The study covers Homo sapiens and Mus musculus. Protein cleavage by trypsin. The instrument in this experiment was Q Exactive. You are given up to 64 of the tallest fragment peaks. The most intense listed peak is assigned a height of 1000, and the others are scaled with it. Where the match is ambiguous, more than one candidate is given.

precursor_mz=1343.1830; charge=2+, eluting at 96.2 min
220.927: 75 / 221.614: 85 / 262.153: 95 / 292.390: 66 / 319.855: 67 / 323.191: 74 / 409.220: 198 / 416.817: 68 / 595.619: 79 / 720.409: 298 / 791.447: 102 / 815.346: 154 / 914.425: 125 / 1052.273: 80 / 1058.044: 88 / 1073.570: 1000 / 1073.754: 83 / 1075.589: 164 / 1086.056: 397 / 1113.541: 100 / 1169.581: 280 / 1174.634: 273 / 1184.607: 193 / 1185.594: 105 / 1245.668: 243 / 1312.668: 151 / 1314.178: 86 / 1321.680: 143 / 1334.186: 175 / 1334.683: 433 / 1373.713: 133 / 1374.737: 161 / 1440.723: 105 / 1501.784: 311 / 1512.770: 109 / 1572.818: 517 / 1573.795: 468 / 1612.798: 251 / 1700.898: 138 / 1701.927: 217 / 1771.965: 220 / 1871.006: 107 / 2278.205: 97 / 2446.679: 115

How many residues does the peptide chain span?
Peptide length = 28 residues.

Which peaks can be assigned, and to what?
y2+ +SR = 262.153, y3+ +F = 409.220, y6+ +PTI = 720.409, y7+ +A = 791.447, y11+ = 1073.570, y12+ +T = 1174.634, y13+ +A = 1245.668, y14+ +Q = 1373.713, y15+ +Q = 1501.784, y16+ +A = 1572.818, y17+ +K = 1700.898, y18+ +A = 1771.965, y19+ +V = 1871.006, y22++ +GNE = 1086.056, b9+ = 815.346, b10+ +V = 914.425, b12+ +AK = 1113.541, b13+ +A = 1184.607, b14+ +Q = 1312.668, b15+ +Q = 1440.723, b17+ +AT = 1612.798, y24-NH3++ = 1185.594, precursor-H2O++ = 1334.186, precursor-NH3++ = 1334.683

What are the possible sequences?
{"AAGVTDGNEVAKAQQATPGGAAPTIFSR": "firm"}